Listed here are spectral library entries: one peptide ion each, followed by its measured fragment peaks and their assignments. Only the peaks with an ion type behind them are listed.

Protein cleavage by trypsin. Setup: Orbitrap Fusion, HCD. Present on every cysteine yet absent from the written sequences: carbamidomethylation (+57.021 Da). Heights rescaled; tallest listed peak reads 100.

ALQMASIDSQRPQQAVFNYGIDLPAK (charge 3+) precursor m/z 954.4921
157.133   51 <a2>, 185.128   34 <b2>, 290.116   18 <int(MAS)>, 297.191   14 <y3-H2O>, 313.187   94 <b3>
315.202   87 <y3>, 428.287   53 <y4>, 444.227   18 <b4>, 515.262   22 <b5>, 656.397   32 <y6>
713.419   22 <y7>, 990.515   20 <y9>, 1016.529   27 <y18++>, 1074.047   61 <y19++>, 1130.587   26 <y20++>
1137.597   33 <y10>, 1174.102   100 <y21++>, 1201.602   19 <b11>, 1209.616   77 <y22++>, 1275.142   81 <y23++>
How sure: 99%